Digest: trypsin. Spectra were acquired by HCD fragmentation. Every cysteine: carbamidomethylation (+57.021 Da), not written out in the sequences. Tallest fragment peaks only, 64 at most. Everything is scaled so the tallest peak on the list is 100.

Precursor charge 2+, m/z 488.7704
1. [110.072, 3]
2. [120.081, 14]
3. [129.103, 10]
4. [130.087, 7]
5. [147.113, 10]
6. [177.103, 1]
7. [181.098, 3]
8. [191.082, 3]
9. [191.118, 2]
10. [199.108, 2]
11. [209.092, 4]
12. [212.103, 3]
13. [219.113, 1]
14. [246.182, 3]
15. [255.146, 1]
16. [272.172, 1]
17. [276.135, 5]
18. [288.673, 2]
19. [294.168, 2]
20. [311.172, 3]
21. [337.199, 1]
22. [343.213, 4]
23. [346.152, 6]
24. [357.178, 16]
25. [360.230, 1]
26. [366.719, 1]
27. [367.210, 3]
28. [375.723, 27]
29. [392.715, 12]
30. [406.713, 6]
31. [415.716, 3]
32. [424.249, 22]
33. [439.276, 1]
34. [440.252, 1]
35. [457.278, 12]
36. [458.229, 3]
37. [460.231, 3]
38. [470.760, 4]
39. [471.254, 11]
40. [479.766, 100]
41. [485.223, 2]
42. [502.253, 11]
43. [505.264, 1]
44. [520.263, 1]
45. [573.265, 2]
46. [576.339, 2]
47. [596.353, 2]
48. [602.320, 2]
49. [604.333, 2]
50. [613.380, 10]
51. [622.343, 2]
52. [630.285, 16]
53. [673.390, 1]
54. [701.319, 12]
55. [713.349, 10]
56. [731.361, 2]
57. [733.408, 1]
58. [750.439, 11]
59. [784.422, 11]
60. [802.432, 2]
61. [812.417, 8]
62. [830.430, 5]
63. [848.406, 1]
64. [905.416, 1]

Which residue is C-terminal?
It is lysine (K).

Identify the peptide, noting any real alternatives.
{"EPHRPNVK": 0.99}

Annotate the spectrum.
ion	m/z
y1	147.113
y2	246.182
y4	457.278
y5	613.380
y6	750.439
y6(2+)	375.723
y7(2+)	424.249
b4	520.263
b6	731.361
b7	830.430
b7(2+)	415.716
y1-H2O	129.103
y1-NH3	130.087
y4-NH3	440.252
y5-NH3	596.353
y6-NH3	733.408
y6-NH3(2+)	367.210
b2-H2O	209.092
b3-H2O	346.152
b4-H2O	502.253
b6-H2O	713.349
b6-H2O(2+)	357.178
b7-H2O	812.417
b7-H2O(2+)	406.713
a2	199.108
a7	802.432
p-H2O(2+)	479.766
internal PN	212.103
internal HR	294.168
internal PNV	311.172
internal HRPN	505.264
internal PHRPN	602.320
imm H	110.072

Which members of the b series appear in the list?
b4, b6 and b7.

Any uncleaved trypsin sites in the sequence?
No site was missed.

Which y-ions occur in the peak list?
y1, y2, y4, y5, y6 and y7.

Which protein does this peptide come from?
Indoleamine 2,3-dioxygenase 2 (IDO2, Q6ZQW0), residues 2 to 9.